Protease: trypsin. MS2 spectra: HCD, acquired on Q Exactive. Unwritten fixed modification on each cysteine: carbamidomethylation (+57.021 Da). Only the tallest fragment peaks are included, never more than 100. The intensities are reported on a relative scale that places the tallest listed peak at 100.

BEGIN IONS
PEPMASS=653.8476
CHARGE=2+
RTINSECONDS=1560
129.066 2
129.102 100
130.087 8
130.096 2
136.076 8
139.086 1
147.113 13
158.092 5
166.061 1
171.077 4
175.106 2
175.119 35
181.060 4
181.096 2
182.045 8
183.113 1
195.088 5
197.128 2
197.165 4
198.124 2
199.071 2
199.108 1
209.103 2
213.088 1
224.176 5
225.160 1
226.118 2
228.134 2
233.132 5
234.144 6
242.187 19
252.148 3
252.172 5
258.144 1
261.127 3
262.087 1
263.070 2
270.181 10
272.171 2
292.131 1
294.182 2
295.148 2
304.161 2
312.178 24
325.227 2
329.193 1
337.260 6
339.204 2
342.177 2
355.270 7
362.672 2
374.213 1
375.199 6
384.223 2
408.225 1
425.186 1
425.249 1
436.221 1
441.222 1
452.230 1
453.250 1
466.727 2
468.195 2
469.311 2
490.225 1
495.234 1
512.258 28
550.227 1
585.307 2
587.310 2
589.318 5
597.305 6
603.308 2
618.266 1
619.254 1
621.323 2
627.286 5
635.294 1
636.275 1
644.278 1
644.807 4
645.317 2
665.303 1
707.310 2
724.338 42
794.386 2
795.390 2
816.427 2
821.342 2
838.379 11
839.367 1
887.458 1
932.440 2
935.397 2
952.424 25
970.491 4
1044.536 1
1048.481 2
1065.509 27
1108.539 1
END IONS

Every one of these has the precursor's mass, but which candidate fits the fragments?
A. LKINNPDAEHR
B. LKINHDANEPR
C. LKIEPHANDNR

A

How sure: 0.99
Peak labels: 724.34 = y6, 175.12 = y1, 512.26 = y4, 1065.51 = y9, 952.42 = y8, 312.18 = y2, 242.19 = b2, 838.38 = y7, 355.27 = b3, 337.26 = b3-H2O, 597.31 = y10^2, 224.18 = b2-H2O, 627.29 = y5, 158.09 = y1-NH3, 935.40 = y8-NH3, 707.31 = y6-NH3, 295.15 = y2-NH3, 228.13 = internal-IN, 469.31 = b4, 1048.48 = y9-NH3, 342.18 = internal-INN, 362.67 = y6^2, 213.09 = internal-PD, 441.22 = y3, 550.23 = internal-PDAEH, 225.16 = b2-NH3, 495.23 = y4-NH3